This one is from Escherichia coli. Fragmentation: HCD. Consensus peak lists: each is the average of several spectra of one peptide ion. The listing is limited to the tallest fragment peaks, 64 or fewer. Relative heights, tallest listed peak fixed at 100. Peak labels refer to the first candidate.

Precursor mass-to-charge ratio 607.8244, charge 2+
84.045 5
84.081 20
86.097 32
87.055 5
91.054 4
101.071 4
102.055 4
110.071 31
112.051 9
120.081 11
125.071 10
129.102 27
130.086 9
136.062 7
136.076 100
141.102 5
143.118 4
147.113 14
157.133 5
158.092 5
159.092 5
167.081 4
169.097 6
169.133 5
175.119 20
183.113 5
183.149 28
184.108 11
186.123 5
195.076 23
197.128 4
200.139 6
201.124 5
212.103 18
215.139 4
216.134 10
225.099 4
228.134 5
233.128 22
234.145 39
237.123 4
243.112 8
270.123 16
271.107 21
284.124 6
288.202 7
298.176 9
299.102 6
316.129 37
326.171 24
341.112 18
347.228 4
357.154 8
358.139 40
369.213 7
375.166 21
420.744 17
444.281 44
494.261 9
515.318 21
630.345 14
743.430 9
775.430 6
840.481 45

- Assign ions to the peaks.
  imm(K-NH3) 84.081, imm(L/I) 86.097, a1 87.055, y1-H2O 129.102, y1-NH3 130.086, imm(Y) 136.076, internal-AP-CO 141.102, y1 147.113, internal-AP 169.097, internal-IS-H2O 183.113, a2 184.108, b2-NH3 195.076, internal-IS 201.124, b2 212.103, y2-H2O 216.134, y2 234.145, internal-DAP 284.124, internal-PIS 298.176, internal-PLD 326.171, y3 347.228, b3-H2O 357.154, b3-NH3 358.139, internal-APIS 369.213, b3 375.166, y8++ 420.744, y4 444.281, internal-PLDAP 494.261, y5 515.318, y6 630.345, y7 743.430, y8 840.481

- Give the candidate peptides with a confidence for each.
  NPYPLDAPISK 0.99

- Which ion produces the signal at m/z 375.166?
  The ion at m/z 375.166 is b3, corresponding to the first 3 residues (NPY), charge 1+.

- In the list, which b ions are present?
  b2 and b3.